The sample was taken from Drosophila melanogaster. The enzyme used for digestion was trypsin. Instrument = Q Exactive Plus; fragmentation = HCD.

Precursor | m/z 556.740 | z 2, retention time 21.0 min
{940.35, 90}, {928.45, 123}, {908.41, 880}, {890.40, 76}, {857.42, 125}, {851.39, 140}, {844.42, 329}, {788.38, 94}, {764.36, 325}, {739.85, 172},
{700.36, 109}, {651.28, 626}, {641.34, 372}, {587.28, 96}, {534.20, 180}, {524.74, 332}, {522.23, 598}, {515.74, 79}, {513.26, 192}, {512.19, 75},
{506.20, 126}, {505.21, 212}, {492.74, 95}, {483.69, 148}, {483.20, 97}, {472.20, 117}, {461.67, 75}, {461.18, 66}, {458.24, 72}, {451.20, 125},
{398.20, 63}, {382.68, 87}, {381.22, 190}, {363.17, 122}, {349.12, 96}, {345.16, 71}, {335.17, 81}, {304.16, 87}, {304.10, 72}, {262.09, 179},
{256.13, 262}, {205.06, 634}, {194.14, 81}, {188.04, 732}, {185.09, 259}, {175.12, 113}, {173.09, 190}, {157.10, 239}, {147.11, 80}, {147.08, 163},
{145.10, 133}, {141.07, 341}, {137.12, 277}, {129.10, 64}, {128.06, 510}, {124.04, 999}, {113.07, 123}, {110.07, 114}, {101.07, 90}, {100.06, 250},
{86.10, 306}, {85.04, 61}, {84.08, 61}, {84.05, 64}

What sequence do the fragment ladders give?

In neutral form, the 2+ precursor at m/z 556.740 has a mass of 1111.465 Da.

Reading from the C-terminal end, the y series starts at water plus a proton (19.018):
y1 175.12: +156.10 = R
y2 304.16: +129.04 = E
y3 451.20: +147.04 = M(+15.99)
y4 522.23: +71.03 = A
y5 651.28: +129.05 = E
y6 764.36: +113.08 = L/I
y7 851.39: +87.03 = S
y8 908.41: +57.02 = G
The whole peptide (MH+) lies 204.06 above the last y ion, matching possibly G + M(+15.99) (order not shown)

b ions: N-terminus first, starting mass one proton (1.007):
b2 205.06: +204.05 = possibly G + M(+15.99) (order not shown)
b3 262.09: +57.03 = G
b4 349.12: +87.03 = S

Combined: [204.05 Da]GSLEAM(+15.99)ER. These steps give only the mass of each gap. L = Leu or Ile.

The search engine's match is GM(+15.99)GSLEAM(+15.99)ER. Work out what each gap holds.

GM(+15.99) weighs 204.057, for the gap of 204.05.
Whole peptide: calculated 1111.464 Da, measured 1111.465.

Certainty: 99%
Ions assigned:
ion	m/z
imm. E-H2O	84.05
imm. L/I	86.10
b2-CH4SO	141.07
y1	175.12
b2	205.06
b3	262.09
y2	304.16
b4	349.12
y6(2+)	382.68
b5-CH4SO	398.20
y3	451.20
y4-CH4SO	458.24
y4-NH3	505.21
y4	522.23
precursor-CH4SO(2+)	524.74
y5-CH4SO	587.28
y5	651.28
y6-CH4SO	700.36
y6	764.36
y8-CH4SO	844.42
y7	851.39
y8-H2O	890.40
y8	908.41
Probably co-isolated: SPATDPYPHK, 2+, precursor 556.77. Ions: y1 147.11, b2 185.09, b3 256.13, y3 381.22, b5 472.20, y5 641.34, y7 857.42, y8 928.45